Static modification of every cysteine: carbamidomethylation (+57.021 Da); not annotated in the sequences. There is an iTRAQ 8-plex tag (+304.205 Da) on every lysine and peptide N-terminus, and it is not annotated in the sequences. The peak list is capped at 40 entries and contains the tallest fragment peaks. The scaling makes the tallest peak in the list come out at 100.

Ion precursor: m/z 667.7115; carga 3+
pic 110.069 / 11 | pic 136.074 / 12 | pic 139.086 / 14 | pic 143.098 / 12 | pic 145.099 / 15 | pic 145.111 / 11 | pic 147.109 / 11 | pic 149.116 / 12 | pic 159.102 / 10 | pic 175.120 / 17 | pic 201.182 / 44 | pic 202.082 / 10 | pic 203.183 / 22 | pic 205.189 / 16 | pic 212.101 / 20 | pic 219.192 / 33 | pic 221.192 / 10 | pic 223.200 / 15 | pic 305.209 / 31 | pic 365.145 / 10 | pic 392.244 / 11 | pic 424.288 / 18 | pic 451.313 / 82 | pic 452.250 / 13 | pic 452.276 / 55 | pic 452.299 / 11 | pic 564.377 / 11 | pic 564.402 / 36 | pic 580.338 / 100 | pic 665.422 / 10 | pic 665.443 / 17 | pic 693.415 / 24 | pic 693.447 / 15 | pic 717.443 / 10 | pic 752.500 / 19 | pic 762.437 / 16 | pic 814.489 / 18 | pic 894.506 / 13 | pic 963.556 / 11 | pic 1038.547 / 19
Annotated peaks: 202.08 is internal SN; 212.10 is internal PN; 305.21 is intact tag; 424.29 is a1; 451.31 is y1; 452.28 is b1; 564.40 is y2; 580.34 is b2; 665.42 is a3; 665.44 is y3; 693.42 is b3; 762.44 is b4-H2O; 894.51 is b5; 963.56 is y6; 1038.55 is b7
Top hit: FQLSNSGPNSTLK
Estimated probability: 99%
Other possibilities: -
Modifications: only the fixed ones | Bond coverage: 8 of 12 | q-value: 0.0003 | Taxon: Felis catus | Precursor neutral mass: 2000.113 Da

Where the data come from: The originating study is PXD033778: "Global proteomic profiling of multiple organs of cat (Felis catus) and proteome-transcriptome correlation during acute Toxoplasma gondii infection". The biological source of the sample is Felis catus. The sample: time: 7 days post-infection. Proteins were digested with trypsin. Instrument: TripleTOF 5600.